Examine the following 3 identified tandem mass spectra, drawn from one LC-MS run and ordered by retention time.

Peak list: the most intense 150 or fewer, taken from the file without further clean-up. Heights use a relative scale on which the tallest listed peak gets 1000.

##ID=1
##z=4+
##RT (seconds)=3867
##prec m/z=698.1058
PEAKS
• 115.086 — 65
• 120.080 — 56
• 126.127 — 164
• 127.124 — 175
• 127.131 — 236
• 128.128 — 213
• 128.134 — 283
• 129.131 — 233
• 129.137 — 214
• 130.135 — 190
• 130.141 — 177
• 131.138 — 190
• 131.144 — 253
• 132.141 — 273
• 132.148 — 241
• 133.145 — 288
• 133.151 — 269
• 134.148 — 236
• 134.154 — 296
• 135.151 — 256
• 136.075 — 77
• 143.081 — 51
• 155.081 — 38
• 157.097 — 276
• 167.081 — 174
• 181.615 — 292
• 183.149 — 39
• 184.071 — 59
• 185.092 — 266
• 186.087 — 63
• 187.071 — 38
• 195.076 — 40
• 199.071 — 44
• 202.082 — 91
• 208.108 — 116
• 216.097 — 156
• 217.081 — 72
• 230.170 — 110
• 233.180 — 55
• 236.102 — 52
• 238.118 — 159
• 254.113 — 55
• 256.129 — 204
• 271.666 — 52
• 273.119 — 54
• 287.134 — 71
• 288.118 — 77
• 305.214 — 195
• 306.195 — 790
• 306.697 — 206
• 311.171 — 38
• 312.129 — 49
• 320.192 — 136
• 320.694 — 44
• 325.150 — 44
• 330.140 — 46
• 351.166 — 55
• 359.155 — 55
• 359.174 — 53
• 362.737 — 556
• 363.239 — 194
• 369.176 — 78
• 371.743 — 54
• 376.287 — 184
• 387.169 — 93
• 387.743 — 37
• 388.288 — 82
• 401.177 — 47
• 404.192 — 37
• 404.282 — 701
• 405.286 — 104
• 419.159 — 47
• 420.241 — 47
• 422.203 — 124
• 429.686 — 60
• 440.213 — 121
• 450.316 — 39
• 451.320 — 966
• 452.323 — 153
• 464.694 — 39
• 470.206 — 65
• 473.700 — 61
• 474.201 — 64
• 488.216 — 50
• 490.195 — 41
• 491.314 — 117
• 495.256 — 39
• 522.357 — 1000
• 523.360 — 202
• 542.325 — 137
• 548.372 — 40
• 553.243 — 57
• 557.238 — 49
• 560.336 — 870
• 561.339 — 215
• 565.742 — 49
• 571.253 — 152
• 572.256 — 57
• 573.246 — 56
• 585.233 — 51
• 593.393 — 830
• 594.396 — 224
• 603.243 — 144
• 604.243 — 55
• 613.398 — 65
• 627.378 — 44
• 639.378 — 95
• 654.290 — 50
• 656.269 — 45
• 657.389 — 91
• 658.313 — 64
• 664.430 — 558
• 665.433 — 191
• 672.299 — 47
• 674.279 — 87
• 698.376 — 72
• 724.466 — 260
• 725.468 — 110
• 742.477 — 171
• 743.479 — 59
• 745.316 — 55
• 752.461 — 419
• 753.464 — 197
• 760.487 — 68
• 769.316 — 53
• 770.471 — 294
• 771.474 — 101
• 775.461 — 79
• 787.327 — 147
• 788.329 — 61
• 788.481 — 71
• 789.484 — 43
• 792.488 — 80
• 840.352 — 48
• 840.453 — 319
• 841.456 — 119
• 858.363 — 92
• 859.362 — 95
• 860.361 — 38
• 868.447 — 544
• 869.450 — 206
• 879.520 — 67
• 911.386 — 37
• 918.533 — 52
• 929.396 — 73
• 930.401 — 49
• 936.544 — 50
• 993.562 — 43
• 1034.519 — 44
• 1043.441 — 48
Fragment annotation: 451.320 -> y1, 522.357 -> y2, 593.393 -> y3, 664.430 -> y4, 792.488 -> y5, 879.520 -> y6, 993.562 -> y7, 404.282 -> b1, 491.314 -> b2, 658.313 -> b3, 868.447 -> b5, 775.461 -> y5-NH3, 560.336 -> b3-H3PO4, 657.389 -> b4-H3PO4, 770.471 -> b5-H3PO4, 1034.519 -> b7-H2O, 376.287 -> a1, 840.453 -> a5, 115.086 -> int(AA-CO), 143.081 -> int(AA), 157.097 -> int(PS-CO), 167.081 -> int(PS-H2O), 184.071 -> int(NS-H2O), 185.092 -> int(PS), 186.087 -> int(AN), 187.071 -> int(DA), 199.071 -> int(TD-H2O), 202.082 -> int(NS), 216.097 -> int(SQ), 217.081 -> int(TD), 238.118 -> int(PSA-H2O), 256.129 -> int(PSA), 273.119 -> int(ANS), 287.134 -> int(SQA), 288.118 -> int(TDA), 312.129 -> int(NSQ-H2O), 330.140 -> int(NSQ), 359.155 -> int(TDAA), 369.176 -> int(PSPS), 387.169 -> int(PSAM), 401.177 -> int(ANSQ), 419.159 -> int(AMTD), 440.213 -> int(PSPSA), 488.216 -> int(PSAMT), 571.253 -> int(PSPSAM), 603.243 -> int(PSAMTD), 305.214 -> whole tag, 126.127 -> tag reporter, 127.124 -> tag reporter, 127.131 -> tag reporter, 128.128 -> tag reporter, 128.134 -> tag reporter, 129.131 -> tag reporter, 129.137 -> tag reporter, 130.135 -> tag reporter, 130.141 -> tag reporter, 131.138 -> tag reporter, 131.144 -> tag reporter, 132.141 -> tag reporter, 132.148 -> tag reporter, 133.145 -> tag reporter, 133.151 -> tag reporter, 134.148 -> tag reporter, 134.154 -> tag reporter, 135.151 -> tag reporter, 405.286 -> b1 isotope, 452.323 -> y1 isotope, 523.360 -> y2 isotope, 561.339 -> b3-H3PO4 isotope, 572.256 -> int(PSPSAM) isotope, 594.396 -> y3 isotope, 604.243 -> int(PSAMTD) isotope, 665.433 -> y4 isotope, 771.474 -> b5-H3PO4 isotope, 841.456 -> a5 isotope, 869.450 -> b5 isotope
Best candidate: [+304.2071]-VSS[+79.9663]PLPSPSAMTDAANSQAAAK[+304.2071]
Confidence: 98%
Alternative assignments: none found
Share of listed intensity explained: 69%

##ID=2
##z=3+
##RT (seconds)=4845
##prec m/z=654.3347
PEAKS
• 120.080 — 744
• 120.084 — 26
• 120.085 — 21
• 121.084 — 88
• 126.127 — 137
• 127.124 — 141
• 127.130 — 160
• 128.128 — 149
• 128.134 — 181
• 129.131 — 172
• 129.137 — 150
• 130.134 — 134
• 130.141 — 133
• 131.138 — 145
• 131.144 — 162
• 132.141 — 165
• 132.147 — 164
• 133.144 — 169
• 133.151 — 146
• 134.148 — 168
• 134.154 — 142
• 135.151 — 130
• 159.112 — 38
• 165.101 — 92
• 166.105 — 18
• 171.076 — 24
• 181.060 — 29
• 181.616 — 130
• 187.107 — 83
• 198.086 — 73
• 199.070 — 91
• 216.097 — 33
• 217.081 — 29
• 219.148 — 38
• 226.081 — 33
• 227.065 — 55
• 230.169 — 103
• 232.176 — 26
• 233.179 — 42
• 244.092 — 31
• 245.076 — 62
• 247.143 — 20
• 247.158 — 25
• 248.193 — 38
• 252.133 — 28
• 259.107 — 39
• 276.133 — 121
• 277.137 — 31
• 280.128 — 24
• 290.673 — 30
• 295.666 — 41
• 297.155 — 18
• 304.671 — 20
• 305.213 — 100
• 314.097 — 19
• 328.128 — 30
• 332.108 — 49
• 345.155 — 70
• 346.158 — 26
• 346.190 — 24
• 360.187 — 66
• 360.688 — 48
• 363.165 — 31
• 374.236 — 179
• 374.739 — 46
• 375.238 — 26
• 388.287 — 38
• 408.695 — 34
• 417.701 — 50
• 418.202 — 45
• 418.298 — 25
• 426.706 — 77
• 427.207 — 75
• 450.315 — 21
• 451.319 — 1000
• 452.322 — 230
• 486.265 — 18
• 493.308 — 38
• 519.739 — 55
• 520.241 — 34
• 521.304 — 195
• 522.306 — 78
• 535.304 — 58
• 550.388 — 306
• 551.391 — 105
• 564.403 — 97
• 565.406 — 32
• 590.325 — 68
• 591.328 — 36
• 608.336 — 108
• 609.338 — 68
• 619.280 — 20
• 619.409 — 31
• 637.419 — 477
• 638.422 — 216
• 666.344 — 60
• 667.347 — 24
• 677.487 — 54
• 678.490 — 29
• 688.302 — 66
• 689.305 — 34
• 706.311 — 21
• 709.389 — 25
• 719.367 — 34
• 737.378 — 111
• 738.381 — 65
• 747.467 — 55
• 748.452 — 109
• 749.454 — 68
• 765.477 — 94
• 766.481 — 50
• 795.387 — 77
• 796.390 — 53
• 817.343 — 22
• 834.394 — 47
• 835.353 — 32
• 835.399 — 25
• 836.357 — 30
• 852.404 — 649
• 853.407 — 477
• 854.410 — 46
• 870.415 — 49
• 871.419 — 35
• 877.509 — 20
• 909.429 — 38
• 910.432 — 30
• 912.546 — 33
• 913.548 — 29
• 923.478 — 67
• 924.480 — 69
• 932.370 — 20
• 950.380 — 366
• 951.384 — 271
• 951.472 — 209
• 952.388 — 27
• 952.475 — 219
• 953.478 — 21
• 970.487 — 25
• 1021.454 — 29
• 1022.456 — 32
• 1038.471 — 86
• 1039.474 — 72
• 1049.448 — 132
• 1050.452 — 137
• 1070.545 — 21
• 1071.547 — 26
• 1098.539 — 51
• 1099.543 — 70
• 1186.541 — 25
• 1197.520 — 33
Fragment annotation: 451.319 -> y1, 550.388 -> y2, 637.419 -> y3, 765.477 -> y4, 912.546 -> y5, 619.280 -> b2, 706.311 -> b3, 835.353 -> b4, 950.380 -> b5, 1049.448 -> b6, 619.409 -> y3-H2O, 747.467 -> y4-H2O, 748.452 -> y4-NH3, 374.236 -> y4-H2O++, 521.304 -> b2-H3PO4, 608.336 -> b3-H3PO4, 688.302 -> b3-H2O, 737.378 -> b4-H3PO4, 817.343 -> b4-H2O, 852.404 -> b5-H3PO4, 932.370 -> b5-H2O, 951.472 -> b6-H3PO4, 1098.539 -> b7-H3PO4, 1021.454 -> a6, 159.112 -> int(SV-CO), 187.107 -> int(SV), 198.086 -> int(QS-H2O), 199.070 -> int(SE-H2O), 216.097 -> int(QS), 217.081 -> int(SE), 219.148 -> int(VF-CO), 227.065 -> int(ED-H2O), 245.076 -> int(ED), 247.143 -> int(VF), 276.133 -> int(FQ), 314.097 -> int(SED-H2O), 332.108 -> int(SED), 345.155 -> int(FQS-H2O), 363.165 -> int(FQS), 120.080 -> imm(F), 305.213 -> whole tag, 126.127 -> tag reporter, 127.124 -> tag reporter, 127.130 -> tag reporter, 128.128 -> tag reporter, 128.134 -> tag reporter, 129.131 -> tag reporter, 129.137 -> tag reporter, 130.134 -> tag reporter, 130.141 -> tag reporter, 131.138 -> tag reporter, 131.144 -> tag reporter, 132.141 -> tag reporter, 132.147 -> tag reporter, 133.144 -> tag reporter, 133.151 -> tag reporter, 134.148 -> tag reporter, 134.154 -> tag reporter, 135.151 -> tag reporter, 121.084 -> imm(F) isotope, 277.137 -> int(FQ) isotope, 346.158 -> int(FQS-H2O) isotope, 374.739 -> y4-H2O++ isotope, 375.238 -> y4-H2O++ 2nd isotope, 452.322 -> y1 isotope, 522.306 -> b2-H3PO4 isotope, 551.391 -> y2 isotope, 609.338 -> b3-H3PO4 isotope, 638.422 -> y3 isotope, 689.305 -> b3-H2O isotope, 738.381 -> b4-H3PO4 isotope, 749.454 -> y4-NH3 isotope, 766.481 -> y4 isotope, 836.357 -> b4 isotope, 853.407 -> b5-H3PO4 isotope, 854.410 -> b5-H3PO4 2nd isotope, 913.548 -> y5 isotope, 951.384 -> b5 isotope, 952.388 -> b5 2nd isotope, 952.475 -> b6-H3PO4 isotope, 953.478 -> b6-H3PO4 2nd isotope, 1022.456 -> a6 isotope, 1050.452 -> b6 isotope
Best candidate: [+304.2071]-S[+79.9663]FSEDVFQSVK[+304.2071]
Confidence: 99%
Alternative assignments: none found
Share of listed intensity explained: 79%

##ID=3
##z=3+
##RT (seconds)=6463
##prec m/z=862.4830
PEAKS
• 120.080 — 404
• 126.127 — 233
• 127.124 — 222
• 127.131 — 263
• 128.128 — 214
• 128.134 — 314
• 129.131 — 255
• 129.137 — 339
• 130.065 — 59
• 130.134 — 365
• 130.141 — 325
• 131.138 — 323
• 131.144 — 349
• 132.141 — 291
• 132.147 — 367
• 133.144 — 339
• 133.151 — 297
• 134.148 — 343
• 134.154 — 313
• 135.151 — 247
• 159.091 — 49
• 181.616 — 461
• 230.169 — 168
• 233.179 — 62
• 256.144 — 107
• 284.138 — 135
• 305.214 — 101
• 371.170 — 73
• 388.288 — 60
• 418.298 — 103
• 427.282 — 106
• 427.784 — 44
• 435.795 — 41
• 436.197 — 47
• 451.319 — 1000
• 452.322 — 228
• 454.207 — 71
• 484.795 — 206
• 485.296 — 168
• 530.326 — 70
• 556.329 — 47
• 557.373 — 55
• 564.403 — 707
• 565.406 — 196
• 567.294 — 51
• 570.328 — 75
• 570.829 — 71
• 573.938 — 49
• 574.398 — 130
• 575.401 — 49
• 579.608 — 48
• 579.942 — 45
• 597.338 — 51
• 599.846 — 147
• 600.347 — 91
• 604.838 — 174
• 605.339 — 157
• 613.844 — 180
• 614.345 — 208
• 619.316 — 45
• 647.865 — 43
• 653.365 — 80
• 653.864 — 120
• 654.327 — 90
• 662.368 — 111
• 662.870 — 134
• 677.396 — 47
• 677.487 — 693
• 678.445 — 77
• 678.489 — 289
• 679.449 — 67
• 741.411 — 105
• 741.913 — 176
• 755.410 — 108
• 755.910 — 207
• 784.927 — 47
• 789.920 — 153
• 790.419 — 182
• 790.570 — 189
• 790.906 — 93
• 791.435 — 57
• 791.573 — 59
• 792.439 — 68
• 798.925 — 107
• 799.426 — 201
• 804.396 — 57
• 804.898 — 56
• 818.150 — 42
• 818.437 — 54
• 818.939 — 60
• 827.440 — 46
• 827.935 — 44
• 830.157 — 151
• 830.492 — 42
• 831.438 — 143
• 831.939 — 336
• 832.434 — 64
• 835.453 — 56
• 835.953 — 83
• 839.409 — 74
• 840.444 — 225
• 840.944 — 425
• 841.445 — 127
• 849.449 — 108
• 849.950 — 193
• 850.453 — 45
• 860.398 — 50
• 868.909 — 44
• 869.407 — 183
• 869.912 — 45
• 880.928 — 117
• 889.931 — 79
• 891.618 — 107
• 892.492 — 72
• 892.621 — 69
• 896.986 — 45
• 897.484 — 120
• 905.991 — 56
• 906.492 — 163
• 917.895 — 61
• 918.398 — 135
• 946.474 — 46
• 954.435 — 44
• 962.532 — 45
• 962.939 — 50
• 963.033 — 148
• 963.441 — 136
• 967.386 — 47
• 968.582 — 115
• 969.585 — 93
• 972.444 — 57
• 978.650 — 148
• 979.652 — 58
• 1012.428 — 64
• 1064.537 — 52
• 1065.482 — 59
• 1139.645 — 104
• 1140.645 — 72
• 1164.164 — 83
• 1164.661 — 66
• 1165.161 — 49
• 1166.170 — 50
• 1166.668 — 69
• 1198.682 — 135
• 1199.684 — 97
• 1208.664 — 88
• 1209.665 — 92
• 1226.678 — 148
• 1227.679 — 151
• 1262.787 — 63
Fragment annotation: 451.319 -> y1, 564.403 -> y2, 677.487 -> y3, 790.570 -> y4, 891.618 -> y5, 978.650 -> y6, 418.298 -> b1, 574.398 -> b2, 619.316 -> b8++, 804.396 -> b11++, 557.373 -> b2-NH3, 427.282 -> b5-H3PO4++, 968.582 -> b6-H3PO4, 484.795 -> b6-H3PO4++, 1139.645 -> b8-H3PO4, 570.328 -> b8-H3PO4++, 1226.678 -> b9-H3PO4, 613.844 -> b9-H3PO4++, 662.368 -> b10-H3PO4++, 755.410 -> b11-H3PO4++, 798.925 -> b12-H3PO4++, 849.449 -> b13-H3PO4++, 889.931 -> b13-NH3++, 905.991 -> b14-H3PO4++, 946.474 -> b14-NH3++, 962.532 -> b15-H3PO4++, 371.170 -> int(SPW), 159.091 -> imm(W), 305.214 -> whole tag, 126.127 -> tag reporter, 127.124 -> tag reporter, 127.131 -> tag reporter, 128.128 -> tag reporter, 128.134 -> tag reporter, 129.131 -> tag reporter, 129.137 -> tag reporter, 130.134 -> tag reporter, 130.141 -> tag reporter, 131.138 -> tag reporter, 131.144 -> tag reporter, 132.141 -> tag reporter, 132.147 -> tag reporter, 133.144 -> tag reporter, 133.151 -> tag reporter, 134.148 -> tag reporter, 134.154 -> tag reporter, 135.151 -> tag reporter, 427.784 -> b5-H3PO4++ isotope, 452.322 -> y1 isotope, 485.296 -> b6-H3PO4++ isotope, 565.406 -> y2 isotope, 570.829 -> b8-H3PO4++ isotope, 575.401 -> b2 isotope, 614.345 -> b9-H3PO4++ isotope, 662.870 -> b10-H3PO4++ isotope, 678.489 -> y3 isotope, 791.573 -> y4 isotope, 799.426 -> b12-H3PO4++ isotope, 804.898 -> b11++ isotope, 849.950 -> b13-H3PO4++ isotope, 850.453 -> b13-H3PO4++ 2nd isotope, 892.621 -> y5 isotope, 969.585 -> b6-H3PO4 isotope, 979.652 -> y6 isotope, 1140.645 -> b8-H3PO4 isotope, 1227.679 -> b9-H3PO4 isotope
Best candidate: [+304.2071]-IRPLS[+79.9663]DGNSPWSTILIK[+304.2071]
Confidence: 99%
Alternative assignments: none found
Share of listed intensity explained: 60%

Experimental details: organism=Homo sapiens. The study asks how inhibition of Aurora kinase B with barasertib changes protein phosphorylation in wild-type and Cdh1 mutant RPE1 cells. Conditions were multiplexed with TMT16 labelling, and phosphopeptides were enriched and analysed; both runs hold the pooled labelled mix. Conditions of this sample: strain: RPE1; material: cells; tmt mix: wild type and Cdh1 mutant, barasertib and untreated. Protein cleavage by trypsin. Acquired on Orbitrap Eclipse with HCD.